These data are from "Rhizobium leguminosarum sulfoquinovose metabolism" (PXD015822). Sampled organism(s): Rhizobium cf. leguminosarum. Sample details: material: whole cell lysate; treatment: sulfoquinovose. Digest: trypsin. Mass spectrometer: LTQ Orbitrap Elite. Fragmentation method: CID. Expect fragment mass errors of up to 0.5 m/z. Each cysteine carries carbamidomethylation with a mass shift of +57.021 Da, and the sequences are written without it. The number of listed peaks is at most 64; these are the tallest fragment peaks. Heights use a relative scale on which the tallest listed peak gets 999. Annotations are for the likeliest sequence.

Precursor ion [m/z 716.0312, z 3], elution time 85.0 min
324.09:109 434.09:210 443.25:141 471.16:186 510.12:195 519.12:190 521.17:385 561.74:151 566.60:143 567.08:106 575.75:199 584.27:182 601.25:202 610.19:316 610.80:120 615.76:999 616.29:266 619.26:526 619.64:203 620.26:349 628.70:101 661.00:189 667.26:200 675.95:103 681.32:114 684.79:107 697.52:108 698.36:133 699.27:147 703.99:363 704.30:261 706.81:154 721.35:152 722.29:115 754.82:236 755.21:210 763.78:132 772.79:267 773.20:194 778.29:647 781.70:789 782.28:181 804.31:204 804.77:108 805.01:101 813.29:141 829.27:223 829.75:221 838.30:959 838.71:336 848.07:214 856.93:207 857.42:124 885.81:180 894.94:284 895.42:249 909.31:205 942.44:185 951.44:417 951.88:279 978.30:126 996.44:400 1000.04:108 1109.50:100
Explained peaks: [(434.09, "y4"), (521.17, "y5"), (620.26, "y6"), (721.35, "y7"), (778.29, "y8"), (909.31, "y9"), (996.44, "y10"), (1109.50, "y11"), (781.70, "y16++"), (838.30, "y17++"), (894.94, "y18++"), (951.88, "y19++"), (1000.04, "y20++"), (471.16, "b4"), (584.27, "b5"), (698.36, "b7"), (519.12, "b10++"), (575.75, "b11++"), (619.26, "b12++"), (684.79, "b13++"), (763.78, "b15++"), (856.93, "b17++"), (675.95, "b13-H2O++"), (754.82, "b15-H2O++"), (848.07, "b17-H2O++"), (443.25, "a4"), (667.26, "y13++ or y20+++"), (704.30, "y7-NH3 or b14-H2O++"), (813.29, "b8 or b16++")]
Peptide call: FPLILGGDHSLSMGTVSGMAR
Posterior probability: 0.99
Not ruled out: n/a
Mods: none; Formula: C93H152N26O28S2; Precursor error: +0.3 ppm; Backbone bonds with an ion: 14 of 20; Precursor neutral mass: 2145.072 Da; Stretches of unproven order: D8-S10, G18-R21